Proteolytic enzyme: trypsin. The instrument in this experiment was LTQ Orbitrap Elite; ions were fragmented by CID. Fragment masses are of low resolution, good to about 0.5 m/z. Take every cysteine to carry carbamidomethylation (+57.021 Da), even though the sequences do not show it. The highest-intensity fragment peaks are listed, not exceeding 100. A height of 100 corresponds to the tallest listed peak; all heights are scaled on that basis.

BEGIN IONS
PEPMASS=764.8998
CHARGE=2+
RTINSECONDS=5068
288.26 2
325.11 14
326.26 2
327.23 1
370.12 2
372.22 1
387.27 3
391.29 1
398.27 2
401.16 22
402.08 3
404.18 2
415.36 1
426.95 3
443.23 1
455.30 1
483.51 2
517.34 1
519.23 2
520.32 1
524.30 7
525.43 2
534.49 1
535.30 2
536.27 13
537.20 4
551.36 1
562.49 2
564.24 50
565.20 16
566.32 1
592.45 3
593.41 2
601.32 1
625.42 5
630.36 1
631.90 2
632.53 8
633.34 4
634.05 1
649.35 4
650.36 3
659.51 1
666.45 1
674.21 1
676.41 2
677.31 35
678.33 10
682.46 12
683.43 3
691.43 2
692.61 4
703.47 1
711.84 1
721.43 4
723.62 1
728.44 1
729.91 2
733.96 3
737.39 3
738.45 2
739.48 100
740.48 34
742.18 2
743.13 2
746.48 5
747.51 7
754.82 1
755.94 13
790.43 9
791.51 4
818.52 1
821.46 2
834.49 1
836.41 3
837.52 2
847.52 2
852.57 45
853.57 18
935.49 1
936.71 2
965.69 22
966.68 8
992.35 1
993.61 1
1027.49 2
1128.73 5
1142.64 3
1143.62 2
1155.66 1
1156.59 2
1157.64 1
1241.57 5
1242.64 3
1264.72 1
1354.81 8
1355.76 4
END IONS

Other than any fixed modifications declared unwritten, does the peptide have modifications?
Yes, it is modified: cyclisation to pyroglutamate on the N-terminus.

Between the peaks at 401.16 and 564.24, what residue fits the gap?
Gap of 163.08 observed, consistent with residue mass 163.06 for tyrosine (Y).

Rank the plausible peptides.
[Gln->pyro-Glu]-QTGMYLIGGTHVIR, 99%

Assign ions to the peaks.
739.48  y7
564.24  b5
852.57  y8
677.31  b6
740.48  y7 iso1
401.16  b4
965.69  y9
853.57  y8 iso1
565.20  b5 iso1
536.27  a5
755.94  precursor-H2O^2
682.46  y6
678.33  b6 iso1
790.43  b7
966.68  y9 iso1
1354.81  b13
524.30  y4
1128.73  y10
1241.57  b12
625.42  y5
649.35  a6
1355.76  b13 iso1
791.51  b7 iso1
721.43  y7-H2O
1142.64  b11
683.43  y6 iso1
402.08  b4 iso1
426.95  y8^2
387.27  y3
1143.62  b11 iso1
525.43  y4 iso1
483.51  y9^2
288.26  y2

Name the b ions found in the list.
b4, b5, b6, b7, b11, b12 and b13.

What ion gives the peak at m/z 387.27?
The annotation at m/z 387.27 is y3, which stands for the last 3 residues (VIR), charge 1+.

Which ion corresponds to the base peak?
That peak, m/z 739.48, is y7: the last 7 residues (GGTHVIR), charge 1+.

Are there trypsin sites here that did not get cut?
Zero.